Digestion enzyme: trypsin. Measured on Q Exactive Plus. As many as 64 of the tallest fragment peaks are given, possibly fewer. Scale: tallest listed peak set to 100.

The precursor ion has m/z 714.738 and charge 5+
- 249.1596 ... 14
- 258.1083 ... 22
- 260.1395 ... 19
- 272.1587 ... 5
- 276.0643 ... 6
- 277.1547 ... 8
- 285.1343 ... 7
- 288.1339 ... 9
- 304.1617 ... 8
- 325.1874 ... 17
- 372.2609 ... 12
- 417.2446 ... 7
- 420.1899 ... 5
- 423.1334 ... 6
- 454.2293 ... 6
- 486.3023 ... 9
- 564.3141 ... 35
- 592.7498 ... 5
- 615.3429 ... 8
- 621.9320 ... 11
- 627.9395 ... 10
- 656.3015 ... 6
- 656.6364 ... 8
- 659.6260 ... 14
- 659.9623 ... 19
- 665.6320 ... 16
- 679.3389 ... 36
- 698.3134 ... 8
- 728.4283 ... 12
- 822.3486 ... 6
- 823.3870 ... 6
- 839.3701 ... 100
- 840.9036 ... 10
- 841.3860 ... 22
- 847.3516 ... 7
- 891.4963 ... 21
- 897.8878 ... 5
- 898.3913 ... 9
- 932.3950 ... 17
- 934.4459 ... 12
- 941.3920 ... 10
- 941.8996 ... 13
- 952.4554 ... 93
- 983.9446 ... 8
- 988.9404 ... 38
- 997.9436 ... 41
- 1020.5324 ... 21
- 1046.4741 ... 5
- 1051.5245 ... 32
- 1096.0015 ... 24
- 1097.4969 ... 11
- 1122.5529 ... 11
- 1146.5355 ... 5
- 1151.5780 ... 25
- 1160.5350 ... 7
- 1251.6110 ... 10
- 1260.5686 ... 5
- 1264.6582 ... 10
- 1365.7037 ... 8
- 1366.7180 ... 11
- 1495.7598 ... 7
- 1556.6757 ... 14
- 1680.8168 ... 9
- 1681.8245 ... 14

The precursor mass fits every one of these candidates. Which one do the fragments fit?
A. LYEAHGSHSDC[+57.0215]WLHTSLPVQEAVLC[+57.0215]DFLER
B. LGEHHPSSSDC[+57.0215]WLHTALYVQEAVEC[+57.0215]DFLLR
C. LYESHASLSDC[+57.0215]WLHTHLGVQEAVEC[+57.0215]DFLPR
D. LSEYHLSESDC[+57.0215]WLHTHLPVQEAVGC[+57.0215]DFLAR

A: LYEAHGSHSDC[+57.0215]WLHTSLPVQEAVLC[+57.0215]DFLER.

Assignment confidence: 99%
Peaks accounted for:
y2	304.1617
y3	417.2446
y4	564.3141
y5	679.3389
y6	839.3701
y6^2	420.1899
y7	952.4554
y8	1051.5245
y9	1122.5529
y10	1251.6110
b2	277.1547
b13	1556.6757
b14^2	847.3516
b15^2	897.8878
b16^2	941.3920
b16^3	627.9395
b17^2	997.9436
b17^3	665.6320
b18^2	1046.4741
b19^2	1096.0015
y6-17	822.3486
y7-18	934.4459
b16-18^2	932.3950
b17-18^2	988.9404
a2	249.1596
internal-QE	258.1083
internal-DC[+57.0215]	276.0643
internal-PVQ	325.1874
internal-C[+57.0215]DF	423.1334
internal-PVQE	454.2293
b15^2 iso1	898.3913
b16^2 iso1	941.8996
Another precursor seems to contribute: GITWGEETLMEYLENPKK, charge 3, m/z 713.35; its peaks: b3 272.1587, y3 372.2609, y4 486.3023, y5 615.3429, y6 728.4283, y7 891.4963, y8 1020.5324, y9 1151.5780, y10 1264.6582, y11 1365.7037, y14 1680.8168